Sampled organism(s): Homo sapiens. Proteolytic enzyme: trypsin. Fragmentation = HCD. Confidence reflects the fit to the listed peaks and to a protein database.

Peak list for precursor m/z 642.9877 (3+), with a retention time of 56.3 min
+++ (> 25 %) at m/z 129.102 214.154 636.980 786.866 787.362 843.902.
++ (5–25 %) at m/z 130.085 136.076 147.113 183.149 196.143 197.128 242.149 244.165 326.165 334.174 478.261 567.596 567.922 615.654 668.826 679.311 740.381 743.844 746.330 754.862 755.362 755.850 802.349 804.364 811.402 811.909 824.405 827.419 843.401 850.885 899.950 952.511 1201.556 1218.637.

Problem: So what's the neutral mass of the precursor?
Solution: Taking the proton mass 1.00728 off the m/z and then multiplying by 3 gives 1925.941 Da.

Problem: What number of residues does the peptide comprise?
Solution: Peptide length = 15 residues.

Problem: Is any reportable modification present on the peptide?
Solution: Yes, it carries oxidation on M6.

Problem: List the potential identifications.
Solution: QLLSQM(ox)EEKEEQYKK (99%)

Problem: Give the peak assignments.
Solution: y(1)-H2O at 129.10, y(1)-NH3 at 130.09, immonium Y at 136.08, y(1) at 147.11, a(2) at 214.15, b(2) at 242.15, p-H2O³⁺ at 636.98, y(10)²⁺ at 679.31, y(12)-CH4SO²⁺ at 754.86, y(12)-CH4SO²⁺ iso1 at 755.36, y(12)²⁺ at 786.87, y(12)²⁺ iso1 at 787.36, y(13)-CH4SO²⁺ at 811.40, y(13)-CH4SO²⁺ iso1 at 811.91, y(6) at 824.41, y(13)²⁺ at 843.40, y(13)²⁺ iso1 at 843.90, y(14)²⁺ at 899.95, y(7) at 952.51

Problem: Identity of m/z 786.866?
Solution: The peak at m/z 786.866 is assigned to y(12)²⁺, which represents the last 12 residues (SQMEEKEEQYKK), charge 2+.

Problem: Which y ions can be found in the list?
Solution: y1, y6, y7, y10, y12, y13 and y14.

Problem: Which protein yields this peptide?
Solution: Golgin subfamily A member 4 (GOLGA4, Q13439), residues 1654 to 1668.

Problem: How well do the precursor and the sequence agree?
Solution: By calculation the m/z is 642.9874, which means an error of +0.4 ppm.